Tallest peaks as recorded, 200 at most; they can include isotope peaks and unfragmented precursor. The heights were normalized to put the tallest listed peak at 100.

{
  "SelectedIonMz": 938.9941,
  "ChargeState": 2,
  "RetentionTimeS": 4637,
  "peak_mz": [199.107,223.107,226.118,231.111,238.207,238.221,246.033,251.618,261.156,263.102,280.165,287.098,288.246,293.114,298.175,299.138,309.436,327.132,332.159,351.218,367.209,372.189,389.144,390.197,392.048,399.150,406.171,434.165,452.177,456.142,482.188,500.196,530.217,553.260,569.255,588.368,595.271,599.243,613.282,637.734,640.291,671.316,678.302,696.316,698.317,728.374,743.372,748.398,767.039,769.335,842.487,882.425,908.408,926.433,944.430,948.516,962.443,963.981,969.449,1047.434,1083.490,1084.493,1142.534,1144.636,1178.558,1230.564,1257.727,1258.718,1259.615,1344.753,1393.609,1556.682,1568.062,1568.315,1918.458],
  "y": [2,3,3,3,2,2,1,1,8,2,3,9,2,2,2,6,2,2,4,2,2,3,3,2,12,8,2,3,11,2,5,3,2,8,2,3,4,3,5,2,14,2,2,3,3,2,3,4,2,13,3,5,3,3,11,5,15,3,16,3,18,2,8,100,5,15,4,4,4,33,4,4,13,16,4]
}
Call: GNDFVSLPVSIC[+57.0215]NTLLK - 0.99
Modifications: carbamidomethylation on C12
Intensity explained: 34%
Organism: Schistosoma mansoni
Explained peaks:
588.368 y5
748.398 y6
948.516 y8
1144.636 y10
1257.727 y11
1344.753 y12
287.098 b3
434.165 b4
406.171 a4
280.165 internal SLP-H2O
298.175 internal SLP
671.316 internal PVSIC[+57.0215]N

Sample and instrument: The sample was sourced from Schistosoma mansoni. Recorded for this sample: material: esophageal fragment of adult worm; time: adult, 45 days after mouse infection. Protease: trypsin. Measured on Q Exactive HF.